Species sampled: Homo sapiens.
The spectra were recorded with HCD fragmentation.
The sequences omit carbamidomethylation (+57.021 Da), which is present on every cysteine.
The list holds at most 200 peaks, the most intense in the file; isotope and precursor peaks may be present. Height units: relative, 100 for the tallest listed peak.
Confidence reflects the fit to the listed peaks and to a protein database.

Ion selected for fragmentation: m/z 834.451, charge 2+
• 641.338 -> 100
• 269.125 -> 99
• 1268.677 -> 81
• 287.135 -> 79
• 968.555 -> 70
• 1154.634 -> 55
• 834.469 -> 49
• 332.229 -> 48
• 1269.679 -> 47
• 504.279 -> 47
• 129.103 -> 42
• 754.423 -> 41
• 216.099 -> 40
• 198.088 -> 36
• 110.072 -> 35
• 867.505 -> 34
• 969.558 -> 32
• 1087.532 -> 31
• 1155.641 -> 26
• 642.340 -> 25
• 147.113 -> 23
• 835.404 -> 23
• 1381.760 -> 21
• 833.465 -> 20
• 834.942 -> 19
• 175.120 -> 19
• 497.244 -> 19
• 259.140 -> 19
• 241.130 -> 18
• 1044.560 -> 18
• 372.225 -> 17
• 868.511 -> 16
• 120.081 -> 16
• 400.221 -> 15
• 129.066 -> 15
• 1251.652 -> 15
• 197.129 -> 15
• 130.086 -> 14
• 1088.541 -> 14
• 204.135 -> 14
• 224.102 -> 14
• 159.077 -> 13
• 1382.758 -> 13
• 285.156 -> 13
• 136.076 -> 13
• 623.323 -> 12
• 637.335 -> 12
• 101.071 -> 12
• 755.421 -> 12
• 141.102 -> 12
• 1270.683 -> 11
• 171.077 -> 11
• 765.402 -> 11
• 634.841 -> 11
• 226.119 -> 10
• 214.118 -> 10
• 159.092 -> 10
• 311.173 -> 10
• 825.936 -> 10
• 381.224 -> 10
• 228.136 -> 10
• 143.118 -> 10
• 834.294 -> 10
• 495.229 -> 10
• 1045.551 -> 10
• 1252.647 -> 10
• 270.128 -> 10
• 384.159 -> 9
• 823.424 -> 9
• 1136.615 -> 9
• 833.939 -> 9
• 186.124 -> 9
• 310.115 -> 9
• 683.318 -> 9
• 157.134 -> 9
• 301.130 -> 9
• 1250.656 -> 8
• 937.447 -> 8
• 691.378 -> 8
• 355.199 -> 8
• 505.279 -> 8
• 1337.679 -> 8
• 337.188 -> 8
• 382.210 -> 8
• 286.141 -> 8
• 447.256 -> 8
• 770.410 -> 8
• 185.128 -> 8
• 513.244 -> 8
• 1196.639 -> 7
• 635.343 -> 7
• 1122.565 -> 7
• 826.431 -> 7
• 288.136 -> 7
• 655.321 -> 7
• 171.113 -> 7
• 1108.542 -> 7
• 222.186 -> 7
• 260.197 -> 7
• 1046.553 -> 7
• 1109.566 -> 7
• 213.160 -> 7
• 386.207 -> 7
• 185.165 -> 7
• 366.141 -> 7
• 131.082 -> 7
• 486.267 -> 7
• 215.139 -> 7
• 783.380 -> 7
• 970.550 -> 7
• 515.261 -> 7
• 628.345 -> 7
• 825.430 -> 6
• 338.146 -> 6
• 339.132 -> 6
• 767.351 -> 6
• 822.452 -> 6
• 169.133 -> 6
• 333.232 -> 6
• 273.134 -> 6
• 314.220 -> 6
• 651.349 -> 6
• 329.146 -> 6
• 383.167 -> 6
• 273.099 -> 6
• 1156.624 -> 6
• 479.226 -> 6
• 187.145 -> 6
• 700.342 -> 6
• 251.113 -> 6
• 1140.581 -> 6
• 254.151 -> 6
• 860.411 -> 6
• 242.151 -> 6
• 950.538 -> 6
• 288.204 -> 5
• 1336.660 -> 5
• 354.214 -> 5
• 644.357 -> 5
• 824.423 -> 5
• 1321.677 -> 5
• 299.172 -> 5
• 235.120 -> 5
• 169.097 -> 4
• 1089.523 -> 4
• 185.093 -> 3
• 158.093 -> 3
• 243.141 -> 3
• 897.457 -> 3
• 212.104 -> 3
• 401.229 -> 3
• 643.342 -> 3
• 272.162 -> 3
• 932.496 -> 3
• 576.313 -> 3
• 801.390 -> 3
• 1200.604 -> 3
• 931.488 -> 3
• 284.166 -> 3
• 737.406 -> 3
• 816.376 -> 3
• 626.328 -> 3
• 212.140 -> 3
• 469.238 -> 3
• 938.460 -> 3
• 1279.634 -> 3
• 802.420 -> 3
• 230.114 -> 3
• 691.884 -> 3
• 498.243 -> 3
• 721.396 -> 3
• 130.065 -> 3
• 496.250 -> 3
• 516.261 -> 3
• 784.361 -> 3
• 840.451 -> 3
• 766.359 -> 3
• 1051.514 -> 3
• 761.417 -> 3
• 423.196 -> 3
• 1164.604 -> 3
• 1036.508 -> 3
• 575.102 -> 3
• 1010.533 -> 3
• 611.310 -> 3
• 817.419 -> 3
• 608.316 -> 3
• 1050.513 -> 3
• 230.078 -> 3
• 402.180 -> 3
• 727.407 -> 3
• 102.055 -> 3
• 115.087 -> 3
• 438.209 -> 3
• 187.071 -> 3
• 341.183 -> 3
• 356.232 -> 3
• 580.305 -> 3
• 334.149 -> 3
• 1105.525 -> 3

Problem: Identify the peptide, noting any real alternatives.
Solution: GASAINWTLIHGDKKG (prob. 99%)

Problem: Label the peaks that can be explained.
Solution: 101.07 a2, 110.07 imm. H, 129.07 b2, 131.08 internal AS-CO, 157.13 internal AI-CO, 159.08 internal AS, 159.09 imm. W, 185.13 internal AI, 186.12 y2-H2O, 187.15 internal TL-CO, 197.13 internal TL-H2O, 198.09 b3-H2O, 204.14 y2, 212.10 internal ASA-H2O, 215.14 internal TL, 216.10 b3, 228.14 internal IN, 230.11 internal ASA, 254.15 internal SAI-H2O, 259.14 a4, 269.13 b4-H2O, 270.13 b4-H2O iso1, 272.16 internal SAI, 273.13 internal NW-CO, 287.14 b4, 288.14 internal WT, 299.17 internal AIN, 301.13 internal NW, 310.12 internal HGD, 314.22 y3-H2O, 332.23 y3, 333.23 y3 iso1, 372.23 a5, 382.21 b5-H2O, 386.21 internal SAIN, 400.22 b5, 402.18 internal NWT, 423.20 internal IHGD, 438.21 internal HGDK, 447.26 y4, 486.27 y5-H2O, 496.25 b6-H2O, 504.28 y5, 505.28 y5 iso1, 515.26 internal INWT, 516.26 internal INWT iso1, 623.32 y6-H2O, 626.33 y11-NH3²⁺, 634.84 y11²⁺, 635.34 y11²⁺ iso1, 641.34 y6, 642.34 y6 iso1, 643.34 y6 iso2, 683.32 b7-NH3, 691.38 y12²⁺, 691.88 y12²⁺ iso1, 700.34 b7, 754.42 y7, 755.42 y7 iso1, 761.42 y14-H2O²⁺, 783.38 b8-H2O, 784.36 b8-NH3, 801.39 b8, 825.94 p-NH3²⁺, 826.43 p-NH3²⁺ iso1, 867.51 y8, 868.51 y8 iso1, 950.54 y9-H2O, 968.56 y9, 969.56 y9 iso1, 1010.53 b10-NH3, 1136.62 y10-H2O, 1154.63 y10, 1155.64 y10 iso1, 1250.66 y11-H2O, 1251.65 y11-NH3, 1252.65 y11-NH3 iso1, 1268.68 y11, 1269.68 y11 iso1, 1270.68 y11 iso2, 1336.66 b13, 1381.76 y12, 1382.76 y12 iso1

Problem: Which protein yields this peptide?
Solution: Cytosolic 10-formyltetrahydrofolate dehydrogenase (ALDH1L1, O75891), residues 115 to 130.

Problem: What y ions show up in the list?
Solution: y2, y3, y4, y5, y6, y7, y8, y9, y10, y11 and y12.